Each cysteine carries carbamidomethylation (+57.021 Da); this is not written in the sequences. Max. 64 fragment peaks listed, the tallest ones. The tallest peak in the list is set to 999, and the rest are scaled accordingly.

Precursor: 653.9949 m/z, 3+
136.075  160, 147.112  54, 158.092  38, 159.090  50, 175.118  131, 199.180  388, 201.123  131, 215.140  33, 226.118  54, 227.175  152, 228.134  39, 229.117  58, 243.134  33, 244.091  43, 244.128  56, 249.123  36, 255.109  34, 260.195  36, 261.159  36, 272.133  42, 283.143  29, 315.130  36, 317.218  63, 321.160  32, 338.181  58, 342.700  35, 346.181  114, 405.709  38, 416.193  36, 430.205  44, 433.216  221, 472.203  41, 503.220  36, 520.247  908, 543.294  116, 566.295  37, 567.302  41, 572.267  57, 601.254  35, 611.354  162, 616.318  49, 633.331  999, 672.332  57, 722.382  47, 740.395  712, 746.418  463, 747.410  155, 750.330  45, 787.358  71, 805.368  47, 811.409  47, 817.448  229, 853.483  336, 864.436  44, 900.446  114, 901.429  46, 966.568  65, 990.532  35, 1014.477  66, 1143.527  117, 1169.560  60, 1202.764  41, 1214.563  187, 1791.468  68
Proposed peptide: DKWIEDLNEAIISSGNR
Conf.: very high, 99%
Modifications: none; Elemental formula: C84H134N24O30; Calculated mass: 1958.9698 Da; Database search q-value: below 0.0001; Protein match: FARP2 (MEDL_32706, A0A8S3SE99); Position in protein: 361-377; Taxon: Mytilus edulis; Observed mass: 1958.963 Da; Stretches of unproven order: D1-K2, G15-N16
Assigned peaks: y1-NH3 = 158.092, immonium W = 159.090, y1 = 175.118, II-CO internal = 199.180, IS internal = 201.123, IE-CO internal = 215.140, b2-H2O = 226.118, II internal = 227.175, LN internal = 228.134, DL internal = 229.117, IE internal = 243.134, NE internal = 244.091, b2 = 244.128, y2-NH3 = 272.133, NEA internal = 315.130, y3 = 346.181, y4-NH3 = 416.193, b3 = 430.205, y4 = 433.216, EDLN internal = 472.203, y5-NH3 = 503.220, y5 = 520.247, b4 = 543.294, b9 2+ = 572.267, y6 = 633.331, b5 = 672.332, y7 = 746.418, b6 = 787.358, y8 = 817.448, b7 = 900.446, b8 = 1014.477, b9 = 1143.527, b10 = 1214.563

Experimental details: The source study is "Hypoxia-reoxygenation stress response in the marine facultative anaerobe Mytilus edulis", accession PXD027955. The sample under study is from Mytilus edulis. Recorded for this sample: material: digestive gland mitochondria; extract: phosphoprotein enrichment; treatment: normoxic control. Digestion of the proteins employed trypsin. The peptides were measured on Q Exactive.